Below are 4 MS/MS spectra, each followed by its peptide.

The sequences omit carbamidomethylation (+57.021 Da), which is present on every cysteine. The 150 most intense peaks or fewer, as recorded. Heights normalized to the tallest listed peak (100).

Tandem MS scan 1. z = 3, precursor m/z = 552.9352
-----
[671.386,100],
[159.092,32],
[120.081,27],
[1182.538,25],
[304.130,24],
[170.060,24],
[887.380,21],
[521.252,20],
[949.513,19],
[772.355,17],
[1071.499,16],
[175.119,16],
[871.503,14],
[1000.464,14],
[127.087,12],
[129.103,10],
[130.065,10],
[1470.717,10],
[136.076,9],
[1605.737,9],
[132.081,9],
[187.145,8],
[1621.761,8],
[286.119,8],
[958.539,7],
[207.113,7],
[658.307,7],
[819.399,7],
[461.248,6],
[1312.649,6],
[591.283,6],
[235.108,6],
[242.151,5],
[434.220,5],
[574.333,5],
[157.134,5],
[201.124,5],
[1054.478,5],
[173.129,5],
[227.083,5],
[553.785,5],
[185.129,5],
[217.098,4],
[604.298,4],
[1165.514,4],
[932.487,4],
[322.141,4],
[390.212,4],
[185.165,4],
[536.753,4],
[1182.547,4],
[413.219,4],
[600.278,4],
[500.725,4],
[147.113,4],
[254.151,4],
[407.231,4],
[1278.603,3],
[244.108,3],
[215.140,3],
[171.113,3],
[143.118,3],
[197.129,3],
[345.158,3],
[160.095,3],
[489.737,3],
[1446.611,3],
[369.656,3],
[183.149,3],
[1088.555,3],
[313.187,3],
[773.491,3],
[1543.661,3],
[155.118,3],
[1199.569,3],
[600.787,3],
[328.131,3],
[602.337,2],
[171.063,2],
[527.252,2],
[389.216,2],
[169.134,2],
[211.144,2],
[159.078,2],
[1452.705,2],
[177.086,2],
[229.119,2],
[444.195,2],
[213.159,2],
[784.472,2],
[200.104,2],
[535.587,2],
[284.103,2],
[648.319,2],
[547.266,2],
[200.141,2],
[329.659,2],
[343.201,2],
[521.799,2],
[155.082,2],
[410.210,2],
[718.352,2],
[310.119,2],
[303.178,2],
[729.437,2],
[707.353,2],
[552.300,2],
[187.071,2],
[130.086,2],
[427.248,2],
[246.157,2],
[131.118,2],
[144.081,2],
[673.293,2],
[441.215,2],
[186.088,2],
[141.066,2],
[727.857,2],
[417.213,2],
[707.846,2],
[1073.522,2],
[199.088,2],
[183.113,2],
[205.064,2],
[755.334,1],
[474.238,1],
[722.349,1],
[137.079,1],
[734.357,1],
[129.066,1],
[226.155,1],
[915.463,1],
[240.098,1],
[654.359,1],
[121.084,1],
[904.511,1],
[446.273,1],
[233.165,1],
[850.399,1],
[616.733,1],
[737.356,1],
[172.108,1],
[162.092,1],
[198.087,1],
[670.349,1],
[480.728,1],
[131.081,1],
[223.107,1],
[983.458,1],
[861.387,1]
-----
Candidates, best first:
1) WGTLQALDNHSMQR (confidence 99%)
Matched peaks:
| m/z | ion |
|---|---|
| 175.12 | y1 |
| 303.18 | y2 |
| 434.22 | y3 |
| 521.25 | y4 |
| 658.31 | y5 |
| 329.66 | y5^2+ |
| 772.36 | y6 |
| 887.38 | y7 |
| 444.20 | y7^2+ |
| 1000.46 | y8 |
| 1071.50 | y9 |
| 1199.57 | y10 |
| 600.28 | y10^2+ |
| 1312.65 | y11 |
| 707.35 | y12^2+ |
| 1470.72 | y13 |
| 244.11 | b2 |
| 345.16 | b3 |
| 755.33 | y6-NH3 |
| 1054.48 | y9-NH3 |
| 527.25 | y9-H2O^2+ |
| 1182.54 | y10-NH3 |
| 591.28 | y10-H2O^2+ |
| 648.32 | y11-NH3^2+ |
| 1452.71 | y13-H2O |
| 547.27 | parent-NH3^3+ |
| 313.19 | LQA internal |
| 343.20 | TLQ internal |
| 159.09 | imm. W |
| 160.10 | imm. W isotope |

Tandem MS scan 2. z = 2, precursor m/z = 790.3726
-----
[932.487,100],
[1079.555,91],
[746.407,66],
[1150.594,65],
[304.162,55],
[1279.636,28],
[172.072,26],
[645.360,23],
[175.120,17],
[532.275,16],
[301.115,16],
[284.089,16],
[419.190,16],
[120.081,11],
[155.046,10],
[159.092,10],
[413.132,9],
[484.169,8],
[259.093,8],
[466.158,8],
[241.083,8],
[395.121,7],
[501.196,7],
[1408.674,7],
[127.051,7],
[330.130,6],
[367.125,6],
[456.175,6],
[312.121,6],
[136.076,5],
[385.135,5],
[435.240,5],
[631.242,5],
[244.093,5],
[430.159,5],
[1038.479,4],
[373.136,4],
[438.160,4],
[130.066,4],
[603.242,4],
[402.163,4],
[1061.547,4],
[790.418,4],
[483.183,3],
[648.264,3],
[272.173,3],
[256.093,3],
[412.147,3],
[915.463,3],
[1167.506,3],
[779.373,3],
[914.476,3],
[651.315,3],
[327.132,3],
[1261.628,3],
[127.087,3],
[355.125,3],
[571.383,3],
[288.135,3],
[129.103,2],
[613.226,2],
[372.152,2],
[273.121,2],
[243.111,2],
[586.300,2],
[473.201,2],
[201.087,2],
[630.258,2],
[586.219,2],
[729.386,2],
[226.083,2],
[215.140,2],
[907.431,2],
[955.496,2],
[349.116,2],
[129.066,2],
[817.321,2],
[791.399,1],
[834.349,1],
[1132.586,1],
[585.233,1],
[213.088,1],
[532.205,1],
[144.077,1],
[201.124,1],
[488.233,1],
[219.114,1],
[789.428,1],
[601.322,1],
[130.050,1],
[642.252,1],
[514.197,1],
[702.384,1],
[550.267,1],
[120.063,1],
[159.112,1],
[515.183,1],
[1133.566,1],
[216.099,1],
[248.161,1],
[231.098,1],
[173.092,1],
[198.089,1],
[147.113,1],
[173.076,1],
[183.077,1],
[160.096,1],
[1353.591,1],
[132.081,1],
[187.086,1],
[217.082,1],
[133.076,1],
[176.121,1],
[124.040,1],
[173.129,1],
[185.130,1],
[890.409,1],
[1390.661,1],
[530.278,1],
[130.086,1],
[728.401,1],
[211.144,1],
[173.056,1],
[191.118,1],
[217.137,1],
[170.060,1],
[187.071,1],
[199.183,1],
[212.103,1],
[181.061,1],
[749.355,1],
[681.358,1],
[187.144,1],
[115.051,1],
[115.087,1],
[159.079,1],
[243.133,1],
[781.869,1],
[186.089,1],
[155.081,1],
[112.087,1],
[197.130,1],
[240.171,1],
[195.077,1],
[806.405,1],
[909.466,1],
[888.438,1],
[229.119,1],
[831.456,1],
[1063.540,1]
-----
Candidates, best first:
1) GNEEAFWTLLDER (confidence 99%)
Matched peaks:
| m/z | ion |
|---|---|
| 175.12 | y1 |
| 304.16 | y2 |
| 419.19 | y3 |
| 532.28 | y4 |
| 645.36 | y5 |
| 746.41 | y6 |
| 932.49 | y7 |
| 1079.56 | y8 |
| 1150.59 | y9 |
| 1279.64 | y10 |
| 1408.67 | y11 |
| 172.07 | b2 |
| 301.12 | b3 |
| 430.16 | b4 |
| 501.20 | b5 |
| 648.26 | b6 |
| 834.35 | b7 |
| 402.16 | y3-NH3 |
| 728.40 | y6-H2O |
| 729.39 | y6-NH3 |
| 914.48 | y7-H2O |
| 915.46 | y7-NH3 |
| 1061.55 | y8-H2O |
| 1132.59 | y9-H2O |
| 1133.57 | y9-NH3 |
| 1261.63 | y10-H2O |
| 1390.66 | y11-H2O |
| 155.05 | b2-NH3 |
| 284.09 | b3-NH3 |
| 412.15 | b4-H2O |
| 413.13 | b4-NH3 |
| 483.18 | b5-H2O |
| 484.17 | b5-NH3 |
| 630.26 | b6-H2O |
| 631.24 | b6-NH3 |
| 817.32 | b7-NH3 |
| 144.08 | a2 |
| 273.12 | a3 |
| 473.20 | a5 |
| 781.87 | parent-NH3^2+ |
| 173.09 | EA-CO internal |
| 183.08 | EA-H2O internal |
| 187.14 | TL-CO internal |
| 191.12 | AF-CO internal |
| 197.13 | TL-H2O internal |
| 201.09 | EA internal |
| 201.12 | LD-CO internal |
| 215.14 | TL internal |
| 216.10 | NE-CO internal |
| 219.11 | AF internal |
| 226.08 | NE-H2O internal |
| 229.12 | LD internal |
| 231.10 | EE-CO internal |
| 241.08 | EE-H2O internal |
| 244.09 | NE internal |
| 259.09 | EE internal |
| 288.14 | WT internal |
| 312.12 | EEA-H2O internal |
| 330.13 | EEA internal |
| 355.13 | NEE-H2O internal |
| 373.14 | NEE internal |
| 112.09 | imm. R-NH3 |
| 120.08 | imm. F |
| 159.09 | imm. W |
| 160.10 | imm. W isotope |
| 173.08 | b2 isotope |
| 176.12 | y1 isotope |

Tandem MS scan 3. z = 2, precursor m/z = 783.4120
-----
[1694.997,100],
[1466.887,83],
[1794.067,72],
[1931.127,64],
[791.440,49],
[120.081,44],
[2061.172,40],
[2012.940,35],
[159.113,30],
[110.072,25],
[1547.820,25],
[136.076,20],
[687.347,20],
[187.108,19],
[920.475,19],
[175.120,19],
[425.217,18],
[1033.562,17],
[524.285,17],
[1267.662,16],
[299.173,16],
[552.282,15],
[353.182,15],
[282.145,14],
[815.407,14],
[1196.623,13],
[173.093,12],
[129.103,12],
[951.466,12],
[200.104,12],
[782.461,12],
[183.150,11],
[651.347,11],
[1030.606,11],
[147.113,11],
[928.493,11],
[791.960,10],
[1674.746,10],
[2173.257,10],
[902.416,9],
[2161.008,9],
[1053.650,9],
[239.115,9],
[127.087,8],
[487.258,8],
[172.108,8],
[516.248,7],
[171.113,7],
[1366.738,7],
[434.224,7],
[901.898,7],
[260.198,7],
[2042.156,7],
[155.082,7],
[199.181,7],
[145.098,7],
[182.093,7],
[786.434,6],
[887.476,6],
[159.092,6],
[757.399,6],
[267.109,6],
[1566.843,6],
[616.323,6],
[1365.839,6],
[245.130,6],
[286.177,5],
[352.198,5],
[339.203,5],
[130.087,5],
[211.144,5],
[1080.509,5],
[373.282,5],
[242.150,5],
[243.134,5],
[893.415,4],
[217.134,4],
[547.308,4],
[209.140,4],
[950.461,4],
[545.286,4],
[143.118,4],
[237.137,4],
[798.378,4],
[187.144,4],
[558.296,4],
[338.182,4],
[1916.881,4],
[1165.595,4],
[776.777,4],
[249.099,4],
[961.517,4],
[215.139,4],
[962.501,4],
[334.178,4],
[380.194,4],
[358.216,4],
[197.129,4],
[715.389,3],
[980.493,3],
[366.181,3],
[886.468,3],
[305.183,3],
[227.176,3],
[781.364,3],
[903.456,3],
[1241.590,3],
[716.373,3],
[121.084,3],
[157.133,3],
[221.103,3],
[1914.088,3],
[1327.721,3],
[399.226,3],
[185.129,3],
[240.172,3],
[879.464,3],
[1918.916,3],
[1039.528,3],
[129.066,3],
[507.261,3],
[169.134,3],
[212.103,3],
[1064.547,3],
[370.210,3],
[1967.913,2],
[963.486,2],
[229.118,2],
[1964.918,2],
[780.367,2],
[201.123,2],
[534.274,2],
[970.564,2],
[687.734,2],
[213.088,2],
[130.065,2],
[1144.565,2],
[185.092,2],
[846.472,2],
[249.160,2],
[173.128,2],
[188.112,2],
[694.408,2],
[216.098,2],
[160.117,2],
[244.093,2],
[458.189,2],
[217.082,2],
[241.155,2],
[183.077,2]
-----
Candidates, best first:
1) QAVAYLEPFIEASK (confidence 99%)
Matched peaks:
| m/z | ion |
|---|---|
| 147.11 | y1 |
| 305.18 | y3 |
| 434.22 | y4 |
| 547.31 | y5 |
| 791.44 | y7 |
| 920.48 | y8 |
| 1033.56 | y9 |
| 1196.62 | y10 |
| 1267.66 | y11 |
| 1366.74 | y12 |
| 200.10 | b2 |
| 299.17 | b3 |
| 370.21 | b4 |
| 129.10 | y1-H2O |
| 130.09 | y1-NH3 |
| 903.46 | y8-NH3 |
| 182.09 | b2-H2O |
| 183.08 | b2-NH3 |
| 282.15 | b3-NH3 |
| 352.20 | b4-H2O |
| 353.18 | b4-NH3 |
| 516.25 | b5-NH3 |
| 757.40 | b7-H2O |
| 172.11 | a2 |
| 242.15 | AVA internal |
| 334.18 | VAY internal |
| 358.22 | PFI internal |
| 487.26 | LEPF internal |
| 558.30 | PFIEA internal |
| 120.08 | imm. F |
| 136.08 | imm. Y |
| 121.08 | imm. F isotope |

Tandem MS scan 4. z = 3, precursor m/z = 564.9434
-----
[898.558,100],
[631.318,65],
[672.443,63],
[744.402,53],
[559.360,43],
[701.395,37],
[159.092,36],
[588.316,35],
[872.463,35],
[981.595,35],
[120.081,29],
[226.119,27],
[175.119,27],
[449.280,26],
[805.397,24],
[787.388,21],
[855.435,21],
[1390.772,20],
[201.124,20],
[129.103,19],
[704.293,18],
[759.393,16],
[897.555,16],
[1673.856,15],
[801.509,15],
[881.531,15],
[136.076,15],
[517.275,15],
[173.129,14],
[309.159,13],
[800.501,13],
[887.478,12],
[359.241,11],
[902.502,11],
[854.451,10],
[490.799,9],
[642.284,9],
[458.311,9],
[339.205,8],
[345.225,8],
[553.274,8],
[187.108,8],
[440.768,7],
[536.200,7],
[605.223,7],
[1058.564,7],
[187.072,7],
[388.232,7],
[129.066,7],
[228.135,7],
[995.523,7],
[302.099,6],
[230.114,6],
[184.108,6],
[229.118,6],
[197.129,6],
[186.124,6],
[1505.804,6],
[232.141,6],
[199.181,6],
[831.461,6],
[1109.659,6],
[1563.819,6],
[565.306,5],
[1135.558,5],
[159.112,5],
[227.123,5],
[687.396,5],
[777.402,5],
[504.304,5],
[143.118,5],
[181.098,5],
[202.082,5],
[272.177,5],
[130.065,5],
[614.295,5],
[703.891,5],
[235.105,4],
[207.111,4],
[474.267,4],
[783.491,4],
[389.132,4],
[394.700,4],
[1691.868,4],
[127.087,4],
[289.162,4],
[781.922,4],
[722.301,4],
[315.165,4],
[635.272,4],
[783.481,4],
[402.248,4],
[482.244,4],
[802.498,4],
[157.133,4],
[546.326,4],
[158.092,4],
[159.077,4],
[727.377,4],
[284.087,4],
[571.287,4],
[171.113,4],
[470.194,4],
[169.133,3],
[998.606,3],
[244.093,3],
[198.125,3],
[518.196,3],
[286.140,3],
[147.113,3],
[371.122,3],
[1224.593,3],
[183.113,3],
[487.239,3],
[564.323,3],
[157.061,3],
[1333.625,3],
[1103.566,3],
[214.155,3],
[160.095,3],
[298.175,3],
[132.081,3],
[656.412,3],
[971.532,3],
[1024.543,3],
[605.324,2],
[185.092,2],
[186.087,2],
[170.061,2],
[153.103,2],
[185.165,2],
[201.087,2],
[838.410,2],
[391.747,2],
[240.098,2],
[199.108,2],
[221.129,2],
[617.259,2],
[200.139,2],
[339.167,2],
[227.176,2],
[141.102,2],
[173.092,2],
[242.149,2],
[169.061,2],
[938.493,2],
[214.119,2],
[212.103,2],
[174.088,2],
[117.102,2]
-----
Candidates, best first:
1) FSDGEVSVQINENVR (confidence 99%)
Matched peaks:
| m/z | ion |
|---|---|
| 175.12 | y1 |
| 388.23 | y3 |
| 517.28 | y4 |
| 631.32 | y5 |
| 744.40 | y6 |
| 872.46 | y7 |
| 971.53 | y8 |
| 1058.56 | y9 |
| 235.11 | b2 |
| 536.20 | b5 |
| 635.27 | b6 |
| 722.30 | b7 |
| 158.09 | y1-NH3 |
| 614.30 | y5-NH3 |
| 727.38 | y6-NH3 |
| 854.45 | y7-H2O |
| 855.44 | y7-NH3 |
| 617.26 | b6-H2O |
| 704.29 | b7-H2O |
| 207.11 | a2 |
| 284.09 | DGE-H2O internal |
| 286.14 | GEV internal |
| 302.10 | DGE internal |
| 315.17 | SVQ internal |
| 389.13 | SDGE internal |
| 120.08 | imm. F |

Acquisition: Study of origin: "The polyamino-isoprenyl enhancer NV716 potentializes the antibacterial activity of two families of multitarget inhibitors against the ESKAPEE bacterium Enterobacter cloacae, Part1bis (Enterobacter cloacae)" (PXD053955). Organism(s): Enterobacter cloacae. Protein digestion was performed with trypsin. Data acquired on Q Exactive Plus. Peaks come from MaxQuant's processed lists, in which most multiply charged fragments are given as 1+.